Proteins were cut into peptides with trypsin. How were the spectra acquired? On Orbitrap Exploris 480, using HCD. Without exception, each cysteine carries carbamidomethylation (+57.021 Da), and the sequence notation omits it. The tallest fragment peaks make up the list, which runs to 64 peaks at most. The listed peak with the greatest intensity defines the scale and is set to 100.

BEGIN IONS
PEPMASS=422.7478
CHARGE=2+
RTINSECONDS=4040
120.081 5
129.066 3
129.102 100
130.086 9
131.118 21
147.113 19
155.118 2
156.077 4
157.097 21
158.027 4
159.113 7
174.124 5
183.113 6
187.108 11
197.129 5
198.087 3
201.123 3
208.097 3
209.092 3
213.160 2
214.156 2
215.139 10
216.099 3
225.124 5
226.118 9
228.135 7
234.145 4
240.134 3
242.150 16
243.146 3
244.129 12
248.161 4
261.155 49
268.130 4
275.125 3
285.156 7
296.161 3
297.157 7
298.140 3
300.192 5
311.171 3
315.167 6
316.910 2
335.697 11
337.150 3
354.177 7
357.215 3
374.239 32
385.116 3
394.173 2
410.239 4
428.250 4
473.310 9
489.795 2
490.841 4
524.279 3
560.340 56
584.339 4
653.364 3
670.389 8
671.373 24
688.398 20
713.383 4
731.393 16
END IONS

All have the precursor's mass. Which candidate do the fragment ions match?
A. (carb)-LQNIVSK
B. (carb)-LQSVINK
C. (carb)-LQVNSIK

B, which is (carb)-LQSVINK. Matches (b and y ions) = 6 for A, 9 for B and 5 for C.

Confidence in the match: high, 90%
Matched peaks: y1 (147.11), y2 (261.16), y3 (374.24), y4 (473.31), y5 (560.34), y6 (688.40), b1 (157.10), b2 (285.16), b5 (584.34), y1-NH3 (130.09), y2-H2O (243.15), y2-NH3 (244.13), y3-NH3 (357.22), y6-H2O (670.39), y6-NH3 (671.37), y6-H2O(2+) (335.70), b2-NH3 (268.13), b3-H2O (354.18), a1 (129.10), SV-CO internal (159.11), SV internal (187.11), QS-H2O internal (198.09), VI internal (213.16), QS internal (216.10), IN internal (228.14), QSV-H2O internal (297.16), SVI internal (300.19), QSV internal (315.17), QSVI internal (428.25)